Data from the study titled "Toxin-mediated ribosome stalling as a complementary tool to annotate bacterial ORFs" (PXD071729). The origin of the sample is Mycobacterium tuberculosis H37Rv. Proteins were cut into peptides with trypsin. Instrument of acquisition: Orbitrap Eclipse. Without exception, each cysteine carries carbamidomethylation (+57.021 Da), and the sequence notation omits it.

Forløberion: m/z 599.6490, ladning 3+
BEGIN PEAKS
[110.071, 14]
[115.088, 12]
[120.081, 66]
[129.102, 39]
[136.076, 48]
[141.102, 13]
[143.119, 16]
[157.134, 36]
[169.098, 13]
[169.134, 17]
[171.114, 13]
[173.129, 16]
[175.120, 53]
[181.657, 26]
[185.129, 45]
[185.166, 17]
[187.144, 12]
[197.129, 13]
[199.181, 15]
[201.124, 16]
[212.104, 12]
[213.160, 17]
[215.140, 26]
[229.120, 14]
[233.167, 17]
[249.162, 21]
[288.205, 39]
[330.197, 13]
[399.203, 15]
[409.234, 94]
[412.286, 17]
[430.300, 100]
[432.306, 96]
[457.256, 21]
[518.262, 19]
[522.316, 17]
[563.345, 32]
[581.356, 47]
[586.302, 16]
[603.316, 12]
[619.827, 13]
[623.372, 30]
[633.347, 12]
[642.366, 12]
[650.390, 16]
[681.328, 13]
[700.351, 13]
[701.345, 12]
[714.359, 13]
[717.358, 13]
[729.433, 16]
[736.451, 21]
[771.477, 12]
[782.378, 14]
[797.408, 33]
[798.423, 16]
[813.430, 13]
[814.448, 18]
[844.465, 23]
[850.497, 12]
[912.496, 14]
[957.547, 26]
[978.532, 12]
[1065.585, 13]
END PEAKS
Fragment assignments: {"H immonium": 110.07, "F immonium": 120.08, "a2": 157.13, "y1": 175.12, "b2": 185.13, "y3": 409.23, "y4": 522.32, "y5": 623.37, "b7-H2O": 714.36, "y6": 736.45, "y7": 850.50, "y10": 1065.59}
Potential peptides:
1) LAVFDADSGANLTIPHR (prob. 0.99)
Modified residues: none
Chemical formula: C79H125N23O25
From protein: Trehalose import ATP-binding protein SugC (sugC, P9WQI3)
Taxon: Mycobacterium tuberculosis
Precursor neutral mass: 1795.925 Da
Order not shown by the fragments: L1-A2, V3-D7, S8-A10, P15-H16